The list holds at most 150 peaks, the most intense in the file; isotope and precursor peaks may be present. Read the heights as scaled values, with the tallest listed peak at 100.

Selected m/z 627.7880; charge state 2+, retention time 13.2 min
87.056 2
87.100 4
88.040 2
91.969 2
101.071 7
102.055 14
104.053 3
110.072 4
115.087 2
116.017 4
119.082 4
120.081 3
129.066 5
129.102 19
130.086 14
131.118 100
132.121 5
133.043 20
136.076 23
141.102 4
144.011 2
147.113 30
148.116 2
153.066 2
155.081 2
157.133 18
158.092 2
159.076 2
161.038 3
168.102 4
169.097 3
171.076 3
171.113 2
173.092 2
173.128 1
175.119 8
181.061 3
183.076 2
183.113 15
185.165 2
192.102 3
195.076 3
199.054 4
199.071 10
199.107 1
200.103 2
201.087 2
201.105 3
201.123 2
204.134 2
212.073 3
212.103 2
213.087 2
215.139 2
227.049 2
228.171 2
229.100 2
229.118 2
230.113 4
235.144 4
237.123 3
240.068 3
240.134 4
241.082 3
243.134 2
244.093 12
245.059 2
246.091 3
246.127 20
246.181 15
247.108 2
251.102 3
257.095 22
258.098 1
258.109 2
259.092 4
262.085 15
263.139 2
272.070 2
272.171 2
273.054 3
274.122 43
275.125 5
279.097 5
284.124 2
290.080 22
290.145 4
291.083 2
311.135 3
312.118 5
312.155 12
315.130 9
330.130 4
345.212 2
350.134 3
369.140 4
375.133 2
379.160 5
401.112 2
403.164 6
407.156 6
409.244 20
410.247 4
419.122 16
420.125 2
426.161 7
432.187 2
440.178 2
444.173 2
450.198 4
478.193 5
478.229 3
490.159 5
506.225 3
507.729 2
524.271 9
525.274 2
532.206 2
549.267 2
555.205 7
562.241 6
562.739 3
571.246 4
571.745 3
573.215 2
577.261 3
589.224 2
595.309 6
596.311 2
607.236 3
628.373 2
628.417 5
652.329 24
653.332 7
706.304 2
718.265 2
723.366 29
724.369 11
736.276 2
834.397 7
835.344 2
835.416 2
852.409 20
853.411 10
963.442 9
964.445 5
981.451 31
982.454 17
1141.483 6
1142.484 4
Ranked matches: {"LC(cam)EEAGADYVK": 0.99}
Error: +1.3 ppm | Backbone bonds with an ion: 10 of 10 | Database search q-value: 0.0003 | Order taken from the database: none
Matched peaks: 88.040 (immonium D) | 102.055 (immonium E) | 129.102 (y1-H2O) | 130.086 (y1-NH3) | 133.043 (immonium C(cam)) | 136.076 (immonium Y) | 147.113 (y1) | 148.116 (y1 13C) | 200.103 (int(AGA)) | 228.171 (y2-H2O) | 244.093 (int(GAD)) | 246.127 (a2) | 246.181 (y2) | 258.109 (int(EAG)) | 274.122 (b2) | 275.125 (b2 13C) | 312.118 (int(EEA-H2O)) | 315.130 (int(AGAD)) | 330.130 (int(EEA)) | 350.134 (int(ADY)) | 401.112 (int(C(cam)EE-H2O)) | 403.164 (b3) | 407.156 (int(GADY)) | 409.244 (y3) | 410.247 (y3 13C) | 419.122 (int(C(cam)EE)) | 420.125 (int(C(cam)EE) 13C) | 490.159 (int(C(cam)EEA)) | 524.271 (y4) | 525.274 (y4 13C) | 532.206 (b4) | 562.241 (y10-H2O²⁺) | 562.739 (y10-H2O²⁺ 13C) | 571.246 (y10²⁺) | 571.745 (y10²⁺ 13C) | 595.309 (y5) | 596.311 (y5 13C) | 652.329 (y6) | 653.332 (y6 13C) | 723.366 (y7) | 724.369 (y7 13C) | 834.397 (y8-H2O) | 852.409 (y8) | 853.411 (y8 13C) | 963.442 (y9-H2O) | 964.445 (y9-H2O 13C) | 981.451 (y9) | 982.454 (y9 13C) | 1141.483 (y10) | 1142.484 (y10 13C)

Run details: Protein cleavage by trypsin. The fragmentation method was HCD, and the measurements were made on Q Exactive.